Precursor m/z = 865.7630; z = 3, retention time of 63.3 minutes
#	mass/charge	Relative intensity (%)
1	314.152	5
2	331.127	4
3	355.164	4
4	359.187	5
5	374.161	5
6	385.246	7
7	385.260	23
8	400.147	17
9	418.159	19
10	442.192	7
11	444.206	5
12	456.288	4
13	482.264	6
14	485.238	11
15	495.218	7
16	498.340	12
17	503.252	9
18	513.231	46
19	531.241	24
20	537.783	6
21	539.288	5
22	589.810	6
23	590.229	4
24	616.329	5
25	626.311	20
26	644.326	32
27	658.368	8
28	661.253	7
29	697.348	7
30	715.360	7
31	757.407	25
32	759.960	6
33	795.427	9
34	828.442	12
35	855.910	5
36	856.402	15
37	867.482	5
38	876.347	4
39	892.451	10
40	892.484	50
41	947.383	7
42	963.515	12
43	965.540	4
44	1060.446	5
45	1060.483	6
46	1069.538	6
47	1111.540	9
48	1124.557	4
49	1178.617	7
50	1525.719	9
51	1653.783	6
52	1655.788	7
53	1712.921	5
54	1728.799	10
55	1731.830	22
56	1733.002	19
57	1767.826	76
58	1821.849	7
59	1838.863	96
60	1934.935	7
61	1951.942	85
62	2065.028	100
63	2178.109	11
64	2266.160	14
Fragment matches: 385.260 -> y(3) +PLR, 498.340 -> y(4) +I, 658.368 -> y(5) +C(cam), 795.427 -> y(6) +H, 892.484 -> y(7) +P, 963.515 -> y(8) +A, 482.264 -> y(8)++, 1178.617 -> y(10) +SQ, 589.810 -> y(10)++, 1525.719 -> y(13) +ESM, 1653.783 -> y(14) +Q, 855.910 -> y(15)++ +G, 1767.826 -> y(16) +G, 1838.863 -> y(17) +A, 757.407 -> b(8), 828.442 -> b(9) +A, 537.783 -> y(9)-NH3++, 1821.849 -> y(17)-NH3, 385.246 -> internal-ATIV
Rank 1: TGDATIVVAGGQESMSQAPHC(cam)IPLR 99%
Molecular formula: C108H179N33O37S2
Calculated monoisotopic mass: 2594.2581 Da
Precursor mass error: +3.5 ppm
Share of listed intensity explained: 38%
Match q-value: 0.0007
Residues whose order the peaks leave open: T1-V8, E13-M15, S16-Q17, P23-R25

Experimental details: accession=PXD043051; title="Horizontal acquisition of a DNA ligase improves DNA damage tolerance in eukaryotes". The sample was sourced from Adineta vaga. Conditions of this sample: material: whole animal soluble protein extract. Proteins were digested with trypsin. Data were collected on timsTOF Pro.